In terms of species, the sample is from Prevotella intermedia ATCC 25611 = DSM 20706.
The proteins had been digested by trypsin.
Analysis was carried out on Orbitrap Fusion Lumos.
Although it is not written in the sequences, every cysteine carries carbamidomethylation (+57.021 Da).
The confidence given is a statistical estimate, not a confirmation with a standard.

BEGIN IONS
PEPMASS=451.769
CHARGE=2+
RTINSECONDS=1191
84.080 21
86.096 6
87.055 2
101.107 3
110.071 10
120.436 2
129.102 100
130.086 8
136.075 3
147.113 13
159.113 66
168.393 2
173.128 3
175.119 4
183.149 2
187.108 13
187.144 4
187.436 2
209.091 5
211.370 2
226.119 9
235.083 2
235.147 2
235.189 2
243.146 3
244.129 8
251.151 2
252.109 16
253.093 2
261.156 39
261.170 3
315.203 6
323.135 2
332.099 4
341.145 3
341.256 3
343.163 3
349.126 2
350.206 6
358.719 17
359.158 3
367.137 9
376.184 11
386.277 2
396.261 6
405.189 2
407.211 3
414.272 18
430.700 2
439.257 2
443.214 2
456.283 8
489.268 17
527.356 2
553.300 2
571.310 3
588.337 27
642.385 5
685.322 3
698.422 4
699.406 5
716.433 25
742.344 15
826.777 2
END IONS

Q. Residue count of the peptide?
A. A total of 8 residues.

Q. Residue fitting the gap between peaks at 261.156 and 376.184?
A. The match is aspartate (D): gap 115.028, residue mass 115.027.

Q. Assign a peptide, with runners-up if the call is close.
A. SVKVIDNK
Estimated probability: 99%

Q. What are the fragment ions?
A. 84.080: imm(K-NH3) | 86.096: imm(L/I) | 87.055: imm(N) | 101.107: imm(K) | 129.102: y1-H2O | 130.086: y1-NH3 | 147.113: y1 | 159.113: a2 | 187.108: b2 | 243.146: y2-H2O | 244.129: y2-NH3 | 261.156: y2 | 315.203: b3 | 341.256: KVI internal | 343.163: IDN internal | 350.206: y6-NH3++ | 358.719: y6++ | 359.158: y3-NH3 | 376.184: y3 | 386.277: a4 | 396.261: b4-H2O | 414.272: b4 | 456.283: KVID internal | 489.268: y4 | 527.356: b5 | 571.310: y5-NH3 | 588.337: y5 | 642.385: b6 | 698.422: y6-H2O | 699.406: y6-NH3 | 716.433: y6

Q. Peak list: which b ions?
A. b2, b3, b4, b5 and b6.

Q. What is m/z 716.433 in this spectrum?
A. Identity of m/z 716.433: y6 - the last 6 residues (KVIDNK), charge 1+.

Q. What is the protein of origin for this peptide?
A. Lipocalin-like domain-containing protein (CTI16_01315, A0AAJ3V987), residues 255 to 262 (other genes whose proteins hold it: 6).

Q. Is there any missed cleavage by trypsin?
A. 1 found, after K3.